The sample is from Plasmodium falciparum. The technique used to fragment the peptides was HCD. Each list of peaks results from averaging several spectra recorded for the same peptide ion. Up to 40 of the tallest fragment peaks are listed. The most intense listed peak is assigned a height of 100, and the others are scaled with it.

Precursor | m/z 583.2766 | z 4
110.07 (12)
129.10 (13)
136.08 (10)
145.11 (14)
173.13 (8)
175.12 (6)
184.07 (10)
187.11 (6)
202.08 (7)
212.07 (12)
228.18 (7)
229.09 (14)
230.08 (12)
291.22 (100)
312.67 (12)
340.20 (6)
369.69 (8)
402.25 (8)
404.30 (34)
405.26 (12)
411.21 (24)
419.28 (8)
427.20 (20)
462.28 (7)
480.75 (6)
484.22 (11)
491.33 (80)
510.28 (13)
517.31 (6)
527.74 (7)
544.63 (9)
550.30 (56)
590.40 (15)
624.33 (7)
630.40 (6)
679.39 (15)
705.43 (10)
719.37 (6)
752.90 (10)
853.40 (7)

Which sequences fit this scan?
[iTRAQ4plex]-EHVNNDNSNNNNDDVSLK[iTRAQ4plex]
Probability correct: 99%

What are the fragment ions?
y1	291.22
y2	404.30
y3	491.33
y4	590.40
y5	705.43
b2	411.21
b3	510.28
b4	624.33
b4²⁺	312.67
b5²⁺	369.69
b6	853.40
b6²⁺	427.20
b7²⁺	484.22
b8²⁺	527.74
int NS-H2O	184.07
int VS	187.11
int NS	202.08
int NN	229.09
int ND	230.08
imm. H	110.07
intact tag	145.11

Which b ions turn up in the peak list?
b2, b3, b4, b5, b6, b7 and b8.

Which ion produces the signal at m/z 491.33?
The peak at m/z 491.33 is y3: the last 3 residues (SLK), charge 1+.

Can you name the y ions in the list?
y1, y2, y3, y4 and y5.